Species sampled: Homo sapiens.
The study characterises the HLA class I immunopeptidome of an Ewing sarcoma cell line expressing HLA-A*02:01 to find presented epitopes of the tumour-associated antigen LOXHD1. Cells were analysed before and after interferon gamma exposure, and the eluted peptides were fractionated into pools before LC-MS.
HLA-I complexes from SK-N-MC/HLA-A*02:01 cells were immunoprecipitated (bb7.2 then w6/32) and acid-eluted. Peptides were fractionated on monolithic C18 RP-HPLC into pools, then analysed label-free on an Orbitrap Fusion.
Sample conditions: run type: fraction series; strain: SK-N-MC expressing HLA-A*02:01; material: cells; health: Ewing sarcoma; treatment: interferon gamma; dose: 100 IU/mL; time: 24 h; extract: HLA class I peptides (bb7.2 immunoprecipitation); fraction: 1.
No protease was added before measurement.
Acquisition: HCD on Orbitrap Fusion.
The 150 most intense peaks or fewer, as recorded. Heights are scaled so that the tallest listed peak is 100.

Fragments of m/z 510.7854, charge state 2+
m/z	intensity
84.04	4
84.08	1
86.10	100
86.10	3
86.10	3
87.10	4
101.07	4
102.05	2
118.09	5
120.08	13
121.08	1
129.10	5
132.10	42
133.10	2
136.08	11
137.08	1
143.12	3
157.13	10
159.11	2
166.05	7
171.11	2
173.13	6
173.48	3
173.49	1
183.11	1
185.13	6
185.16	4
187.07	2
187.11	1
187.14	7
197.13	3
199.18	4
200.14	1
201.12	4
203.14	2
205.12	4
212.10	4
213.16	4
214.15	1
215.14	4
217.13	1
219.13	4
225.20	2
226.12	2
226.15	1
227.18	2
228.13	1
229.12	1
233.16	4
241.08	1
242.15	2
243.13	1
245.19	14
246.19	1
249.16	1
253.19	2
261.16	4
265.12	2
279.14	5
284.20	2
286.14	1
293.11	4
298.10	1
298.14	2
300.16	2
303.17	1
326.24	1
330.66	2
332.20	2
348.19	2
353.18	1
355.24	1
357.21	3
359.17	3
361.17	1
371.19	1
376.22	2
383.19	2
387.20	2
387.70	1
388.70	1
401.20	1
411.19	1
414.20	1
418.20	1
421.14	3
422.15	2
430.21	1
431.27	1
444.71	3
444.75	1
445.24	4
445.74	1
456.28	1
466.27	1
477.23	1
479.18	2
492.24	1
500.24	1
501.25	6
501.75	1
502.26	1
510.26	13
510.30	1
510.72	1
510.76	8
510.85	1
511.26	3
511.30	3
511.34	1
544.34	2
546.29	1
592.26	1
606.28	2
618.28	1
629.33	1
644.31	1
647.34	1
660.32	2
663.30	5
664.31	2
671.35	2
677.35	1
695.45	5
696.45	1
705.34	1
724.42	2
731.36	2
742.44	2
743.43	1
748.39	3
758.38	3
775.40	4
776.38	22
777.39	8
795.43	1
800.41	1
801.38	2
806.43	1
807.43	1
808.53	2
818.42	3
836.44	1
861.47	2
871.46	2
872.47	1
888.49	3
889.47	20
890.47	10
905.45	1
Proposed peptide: ALYEEGLLL [secure]
Modifications: none
Theoretical neutral mass: 1019.5539 Da
Error: +2.3 ppm
Cleavages seen: 7 of 8
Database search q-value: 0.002
Protein match: Kelch-like protein 15 (KLHL15, Q96M94)
Species: Homo sapiens
Observed mass: 1019.556 Da
Residues whose order the peaks leave open: A1-L2
Annotated peaks: 84.04 [imm E-H2O]; 86.10 [imm L/I]; 87.10 [imm L/I isotope]; 102.05 [imm E]; 132.10 [y1]; 133.10 [y1 isotope]; 136.08 [imm Y]; 137.08 [imm Y isotope]; 143.12 [internal GL-CO]; 157.13 [a2]; 171.11 [internal GL]; 185.13 [b2]; 187.07 [internal EG]; 227.18 [y2-H2O]; 245.19 [y2]; 246.19 [y2 isotope]; 265.12 [internal YE-CO]; 284.20 [internal GLL]; 293.11 [internal YE]; 300.16 [internal EGL]; 348.19 [b3]; 422.15 [internal YEE]; 477.23 [b4]; 479.18 [internal YEEG]; 544.34 [y5]; 606.28 [b5]; 663.30 [b6]; 664.31 [b6 isotope]; 748.39 [a7]; 758.38 [b7-H2O]; 776.38 [b7]; 777.39 [b7 isotope]; 818.42 [y7-H2O]; 836.44 [y7]; 861.47 [a8]; 871.46 [b8-H2O]; 872.47 [b8-H2O isotope]; 889.47 [b8]; 890.47 [b8 isotope]